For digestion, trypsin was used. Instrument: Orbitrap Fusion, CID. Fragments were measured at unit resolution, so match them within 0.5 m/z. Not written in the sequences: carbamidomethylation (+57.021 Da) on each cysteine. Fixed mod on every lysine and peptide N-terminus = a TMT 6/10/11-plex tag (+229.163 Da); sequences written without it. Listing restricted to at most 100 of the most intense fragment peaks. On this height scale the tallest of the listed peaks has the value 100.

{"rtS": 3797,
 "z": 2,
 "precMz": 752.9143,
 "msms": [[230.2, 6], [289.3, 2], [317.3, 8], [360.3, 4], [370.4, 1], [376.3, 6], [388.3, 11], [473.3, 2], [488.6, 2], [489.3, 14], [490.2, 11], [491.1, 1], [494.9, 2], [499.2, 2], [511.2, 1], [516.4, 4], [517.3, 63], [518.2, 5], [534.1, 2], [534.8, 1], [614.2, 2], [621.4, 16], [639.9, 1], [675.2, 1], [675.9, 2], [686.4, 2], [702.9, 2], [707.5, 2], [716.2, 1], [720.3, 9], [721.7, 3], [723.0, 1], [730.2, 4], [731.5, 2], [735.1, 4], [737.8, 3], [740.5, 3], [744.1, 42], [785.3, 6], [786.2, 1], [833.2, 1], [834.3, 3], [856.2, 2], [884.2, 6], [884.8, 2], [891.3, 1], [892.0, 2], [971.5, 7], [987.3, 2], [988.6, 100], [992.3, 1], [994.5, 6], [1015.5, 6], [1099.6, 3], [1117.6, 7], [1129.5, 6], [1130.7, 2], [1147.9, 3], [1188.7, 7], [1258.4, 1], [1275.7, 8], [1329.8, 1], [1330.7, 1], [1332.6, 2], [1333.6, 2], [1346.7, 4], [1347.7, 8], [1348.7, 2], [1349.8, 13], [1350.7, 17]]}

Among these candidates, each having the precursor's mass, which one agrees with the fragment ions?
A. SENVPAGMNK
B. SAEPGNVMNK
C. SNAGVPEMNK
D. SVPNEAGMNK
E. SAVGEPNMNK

SAEPGNVMNK, choice B. b and y ions with a match: 9 for A, 18 for B, 9 for C, 9 for D and 11 for E.

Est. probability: 0.99
Fragment assignments: [(988.6, "y7"), (517.3, "b3"), (744.1, "prec-H2O++"), (621.4, "y3"), (489.3, "a3"), (388.3, "b2"), (720.3, "y4"), (317.3, "b1"), (971.5, "y7-NH3"), (1117.6, "y8"), (1188.7, "y9"), (1015.5, "b8"), (785.3, "b6"), (376.3, "y1"), (1129.5, "b9"), (518.2, "b3 isotope"), (360.3, "a2"), (1099.6, "y8-H2O"), (834.3, "y5"), (1130.7, "b9 isotope"), (494.9, "y7++"), (499.2, "b3-H2O"), (786.2, "b6 isotope")]